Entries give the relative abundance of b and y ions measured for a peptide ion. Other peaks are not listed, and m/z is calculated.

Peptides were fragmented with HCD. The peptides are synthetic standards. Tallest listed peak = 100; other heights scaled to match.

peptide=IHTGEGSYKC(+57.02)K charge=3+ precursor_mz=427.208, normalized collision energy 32
147.113	48	y1
251.150	100	b2
299.655	19	y4^2
307.143	94	y2
343.171	31	y5^2
371.681	31	y6^2
435.238	51	y3
436.203	15	y7^2
464.713	40	y8^2
515.237	40	y9^2
583.767	16	y10^2
598.302	31	y4
742.355	40	y6
928.419	14	y8

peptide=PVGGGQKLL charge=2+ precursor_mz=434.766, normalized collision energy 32
132.102	12	y1
197.128	76	b2
245.186	26	y2
254.150	14	b3
311.171	8	b4
312.677	4	b7^2
368.193	16	b5
369.219	15	b8^2
373.281	39	y3
496.251	33	b6
501.340	2	y4
558.361	5	y5
615.382	9	y6
624.346	38	b7
672.404	100	y7
737.430	4	b8
771.472	45	y8

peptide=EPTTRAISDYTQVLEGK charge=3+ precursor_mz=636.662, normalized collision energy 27
147.113	11	y1
204.134	48	y2
227.103	3	b2
333.177	37	y3
337.198	6	y6^2
387.721	18	y7^2
446.261	65	y4
469.253	14	y8^2
545.329	76	y5
570.283	3	y10^2
673.388	79	y6
682.328	2	b12^2
740.394	6	y13^2
769.420	2	b7
774.436	100	y7
790.918	6	y14^2
841.441	25	y15^2
889.968	3	y16^2
937.499	28	y8
971.479	3	b9
1052.526	19	y9
1134.543	2	b10
1139.558	37	y10

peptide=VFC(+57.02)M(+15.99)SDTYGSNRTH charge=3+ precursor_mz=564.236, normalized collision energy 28
129.066	3	y2^2
156.077	28	y1
247.144	25	b2
257.124	9	y2
307.654	3	y5^2
336.165	15	y6^2
407.175	10	b3
413.226	4	y3
417.696	8	y7^2
468.220	9	y8^2
525.734	6	y9^2
527.268	9	y4
554.210	3	b4
569.250	24	y10^2
614.300	14	y5
642.767	36	y11^2
671.322	58	y6
722.783	100	y12^2
756.269	5	b6
796.317	35	y13^2
834.385	21	y7
857.317	4	b7
935.433	16	y8
1050.460	7	y9
1137.492	13	y10

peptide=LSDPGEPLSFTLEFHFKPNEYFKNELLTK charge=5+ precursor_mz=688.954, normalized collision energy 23
147.113	4	y1
201.123	15	b2
248.160	6	y2
316.150	14	b3
359.211	1	y6^2
361.245	1	y3
413.203	3	b4
470.225	11	b5
474.329	2	y4
499.265	1	y12^3
578.324	3	y9^2
599.267	75	b6
636.672	3	y15^3
649.328	4	b17^3
685.695	7	y16^3
696.320	27	b7
717.414	3	y6
728.709	6	y17^3
748.393	8	y12^2
766.404	22	y18^3
800.086	45	y19^3
809.404	13	b8
812.441	3	y13^2
845.509	2	y7
849.109	32	y20^3
878.120	100	y21^3
885.975	5	y14^2
896.436	5	b9
915.814	11	y22^3
948.165	29	y23^3
954.504	5	y15^2
991.180	1	y24^3
992.578	2	y8
1010.187	2	y25^3
1028.039	3	y16^2
1042.538	1	y26^3
1043.504	2	b10
1092.560	3	y17^2
1149.102	1	y18^2
1155.641	1	y9
1199.626	1	y19^2
1316.676	1	y21^2
1495.779	1	y12

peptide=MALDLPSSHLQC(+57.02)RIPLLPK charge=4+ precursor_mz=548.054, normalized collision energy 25
147.113	1	y1
203.085	40	b2
244.166	10	y2
316.169	7	b3
431.196	5	b4
458.939	1	y11^3
516.961	1	y13^3
549.312	53	y14^3
562.834	1	y9^2
567.386	1	y5
587.006	43	y15^3
611.655	1	b16^3
619.376	3	y10^2
625.349	34	y16^3
649.350	1	b17^3
663.043	100	y17^3
686.722	67	y18^3
687.906	3	y11^2
731.422	2	y12^2
774.938	5	y13^2
823.464	41	y14^2
880.006	4	y15^2
916.979	1	b16^2
937.519	8	y16^2

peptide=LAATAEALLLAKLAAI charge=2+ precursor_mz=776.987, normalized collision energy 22
132.102	27	y1
185.128	36	b2
203.139	92	y2
256.166	27	b3
274.176	21	y3
357.213	18	b4
387.260	12	y4
428.250	21	b5
515.355	74	y5
557.293	27	b6
583.861	90	b12^2
586.392	85	y6
628.330	47	b7
640.403	100	b13^2
675.921	99	b14^2
699.476	71	y7
711.440	61	b15^2
741.414	63	b8
812.560	47	y8
854.498	65	b9
967.582	42	b10
996.682	23	y10
1038.619	47	b11
1125.724	28	y11
1166.714	28	b12
1196.761	16	y12
1279.798	27	b13
1297.809	8	y13
1350.836	46	b14
1368.846	4	y14
1421.873	11	b15

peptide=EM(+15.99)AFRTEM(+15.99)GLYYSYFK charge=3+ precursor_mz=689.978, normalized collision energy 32
147.113	44	y1
277.085	9	b2
294.181	53	y2
457.245	20	y3
544.277	47	y4
681.297	6	b11^2
707.340	56	y5
752.340	9	b6
787.371	9	y12^2
860.906	17	y13^2
870.403	100	y6
896.424	53	y14^2
983.487	6	y7
1040.509	24	y8
1085.439	6	b9

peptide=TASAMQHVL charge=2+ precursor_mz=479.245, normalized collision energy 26
132.102	55	y1
173.092	59	b2
260.124	9	b3
368.229	17	y3
393.202	11	y7^2
496.288	12	y4
627.328	21	y5
727.319	6	b7
785.397	100	y7

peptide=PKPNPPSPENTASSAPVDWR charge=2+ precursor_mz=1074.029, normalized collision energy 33
175.119	3	y1
226.155	5	b2
323.208	1	b3
361.198	36	y2
437.251	4	b4
476.225	2	y3
534.303	2	b5
672.346	6	y5
715.339	2	y13^2
718.388	1	b7
743.383	2	y6
758.855	1	y14^2
807.381	2	y15^2
830.416	1	y7
855.908	100	y16^2
912.929	2	y17^2
917.448	3	y8
944.484	1	b9
961.456	29	y18^2
988.485	3	y9
1025.503	6	y19^2
1089.532	1	y10
1203.575	2	y11
1230.611	1	b12
1429.671	5	y13
1475.713	1	b15
1516.703	1	y14
1613.755	3	y15
1710.808	3	y16
1786.861	1	b18

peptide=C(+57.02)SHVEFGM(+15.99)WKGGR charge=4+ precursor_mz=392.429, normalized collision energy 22
175.119	5	y1
242.602	4	b4^2
289.162	38	y3
307.124	18	b5^2
318.825	7	y8^3
385.129	33	b3
404.200	89	y7^2
417.257	6	y4
440.549	17	y11^3
469.559	69	y12^3
477.734	100	y8^2
484.197	14	b4
542.256	42	y9^2
591.790	19	y10^2
603.336	4	y5
613.240	6	b5
964.365	4	b8

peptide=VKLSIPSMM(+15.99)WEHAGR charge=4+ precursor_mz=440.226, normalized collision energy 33
175.119	18	y1
220.622	8	y4^2
228.171	9	b2
232.140	17	y2
271.189	2	b5^2
303.178	28	y3
341.255	6	b3
378.183	8	y6^2
406.511	23	y10^3
428.287	13	b4
440.236	100	y4
451.701	21	y7^2
517.221	14	y8^2
541.371	10	b5
560.737	29	y9^2
569.279	35	y5
609.263	20	y10^2
755.358	43	y6
902.394	8	y7
1033.434	2	y8
1120.466	3	y9